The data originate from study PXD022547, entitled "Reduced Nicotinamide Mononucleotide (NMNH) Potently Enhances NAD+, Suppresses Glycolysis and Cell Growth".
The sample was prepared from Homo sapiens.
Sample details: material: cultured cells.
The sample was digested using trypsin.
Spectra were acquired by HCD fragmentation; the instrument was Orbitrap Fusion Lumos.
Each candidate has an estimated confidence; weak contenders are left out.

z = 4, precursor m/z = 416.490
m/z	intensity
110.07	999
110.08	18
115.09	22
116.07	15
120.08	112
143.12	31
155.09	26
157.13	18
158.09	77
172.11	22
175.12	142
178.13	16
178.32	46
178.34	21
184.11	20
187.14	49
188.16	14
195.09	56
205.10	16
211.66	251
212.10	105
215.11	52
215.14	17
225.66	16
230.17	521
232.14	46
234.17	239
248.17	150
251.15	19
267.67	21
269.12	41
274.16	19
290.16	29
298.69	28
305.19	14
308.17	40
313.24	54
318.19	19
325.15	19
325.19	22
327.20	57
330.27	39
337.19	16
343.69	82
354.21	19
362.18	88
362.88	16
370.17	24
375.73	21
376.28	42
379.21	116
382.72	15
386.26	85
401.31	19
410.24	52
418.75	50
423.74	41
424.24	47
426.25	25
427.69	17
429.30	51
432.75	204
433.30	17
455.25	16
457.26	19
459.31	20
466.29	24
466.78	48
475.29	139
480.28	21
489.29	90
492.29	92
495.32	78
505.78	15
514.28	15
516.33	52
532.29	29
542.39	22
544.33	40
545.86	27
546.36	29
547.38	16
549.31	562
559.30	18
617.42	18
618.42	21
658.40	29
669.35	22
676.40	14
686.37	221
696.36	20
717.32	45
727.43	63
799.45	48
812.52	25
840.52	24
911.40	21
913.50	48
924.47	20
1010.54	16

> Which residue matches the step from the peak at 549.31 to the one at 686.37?
Taking the difference yields 137.06, in agreement with histidine (H), residue mass 137.06.

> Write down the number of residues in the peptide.
13 amino acid residues.

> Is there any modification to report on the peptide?
Yes, record a TMT 6/10/11-plex tag on K2.

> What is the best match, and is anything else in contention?
HK(tmt)TGPNLHGLFGR [99%]

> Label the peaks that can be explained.
Imm-H 110.07, Imm-F 120.08, y1-17 158.09, y1 175.12, internal PN-28 184.11, internal HG 195.09, internal FG 205.10, internal PN 212.10, y2-17 215.11, whole tag 230.17, y2 232.14, b2^2 248.17, internal LH 251.15, internal GPN 269.12, b3^2 298.69, internal LHG 308.17, internal PNL 325.19, b4^2 327.20, y6^2 343.69, y3-17 362.18, internal TGPN 370.17, b5^2 375.73, y3 379.21, b6-18^2 423.74, b6-17^2 424.24, b6^2 432.75, y8^2 457.26, internal K(tmt)T 459.31, b7-18^2 480.28, b7^2 489.29, y4 492.29, b2 495.32, y9^2 505.78, internal K(tmt)TG 516.33, y5-17 532.29, y5 549.31, y6-17 669.35, y6 686.37, y7 799.45, y8 913.50

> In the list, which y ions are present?
y1, y2, y3, y4, y5, y6, y7, y8 and y9.

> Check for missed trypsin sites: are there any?
The missed-cleavage count is 1, with no cut after K2.

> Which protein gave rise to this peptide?
Cytochrome c (CYCS, P99999), residues 27 to 39; number of other genes with the same peptide: 2.